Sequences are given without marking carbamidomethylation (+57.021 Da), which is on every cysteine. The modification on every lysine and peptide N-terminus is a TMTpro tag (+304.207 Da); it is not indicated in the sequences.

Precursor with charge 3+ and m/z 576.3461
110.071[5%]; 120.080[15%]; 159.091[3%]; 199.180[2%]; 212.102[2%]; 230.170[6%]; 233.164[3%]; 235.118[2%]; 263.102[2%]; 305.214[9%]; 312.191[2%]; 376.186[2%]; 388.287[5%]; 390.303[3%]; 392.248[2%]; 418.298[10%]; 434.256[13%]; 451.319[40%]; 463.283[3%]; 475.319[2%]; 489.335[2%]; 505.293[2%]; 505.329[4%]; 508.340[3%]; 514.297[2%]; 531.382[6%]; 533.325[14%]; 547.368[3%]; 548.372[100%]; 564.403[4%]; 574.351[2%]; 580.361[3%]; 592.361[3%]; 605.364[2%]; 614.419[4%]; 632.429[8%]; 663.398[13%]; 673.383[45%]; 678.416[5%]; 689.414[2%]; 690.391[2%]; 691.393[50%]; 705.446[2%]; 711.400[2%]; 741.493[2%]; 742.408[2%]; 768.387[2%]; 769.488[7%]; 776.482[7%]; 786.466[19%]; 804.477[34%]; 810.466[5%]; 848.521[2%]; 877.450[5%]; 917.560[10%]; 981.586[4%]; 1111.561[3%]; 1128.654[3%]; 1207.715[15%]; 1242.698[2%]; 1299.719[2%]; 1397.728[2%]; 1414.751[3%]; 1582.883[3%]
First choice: EVASLLFDPK
Estimated probability: 0.99
PTMs: only the fixed ones | Formula: C68[13C]14H133N13[15N]4O22 | Precursor error: +0.1 ppm | Bond coverage: 8 of 9 | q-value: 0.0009 | Protein: HEAT repeat-containing protein 1 (Heatr1, G3X9B1) | Position in protein: 25-34 | Observed mass: 1726.016 Da | Residues the ladder does not order: A3-S4
Matched peaks:
110.071[5%] = ?; 120.080[15%] = imm. F; 159.091[3%] = ?; 199.180[2%] = ?; 212.102[2%] = ?; 230.170[6%] = ?; 233.164[3%] = ?; 235.118[2%] = ?; 263.102[2%] = int(FD); 305.214[9%] = tag ion; 312.191[2%] = ?; 376.186[2%] = int(LFD); 388.287[5%] = ?; 390.303[3%] = ?; 392.248[2%] = ?; 418.298[10%] = ?; 434.256[13%] = b1; 451.319[40%] = y1; 463.283[3%] = ?; 475.319[2%] = ?; 489.335[2%] = ?; 505.293[2%] = ?; 505.329[4%] = a2; 508.340[3%] = ?; 514.297[2%] = ?; 531.382[6%] = ?; 533.325[14%] = b2; 547.368[3%] = ?; 548.372[100%] = y2; 564.403[4%] = ?; 574.351[2%] = ?; 580.361[3%] = ?; 592.361[3%] = ?; 605.364[2%] = ?; 614.419[4%] = ?; 632.429[8%] = ?; 663.398[13%] = y3; 673.383[45%] = b4-18; 678.416[5%] = ?; 689.414[2%] = ?; 690.391[2%] = ?; 691.393[50%] = b4; 705.446[2%] = ?; 711.400[2%] = ?; 741.493[2%] = ?; 742.408[2%] = ?; 768.387[2%] = ?; 769.488[7%] = ?; 776.482[7%] = a5; 786.466[19%] = b5-18; 804.477[34%] = b5; 810.466[5%] = y4; 848.521[2%] = ?; 877.450[5%] = ?; 917.560[10%] = b6; 981.586[4%] = ?; 1111.561[3%] = ?; 1128.654[3%] = ?; 1207.715[15%] = ?; 1242.698[2%] = ?; 1299.719[2%] = ?; 1397.728[2%] = ?; 1414.751[3%] = ?; 1582.883[3%] = ?

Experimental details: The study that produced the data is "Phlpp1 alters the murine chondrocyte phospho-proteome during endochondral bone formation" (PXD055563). The sample was sourced from Mus musculus. Experimental condition: material: chondrocytes; extract: total protein (unenriched); fraction: 12. Protease for the digest: trypsin. Instrument | Orbitrap Fusion Lumos.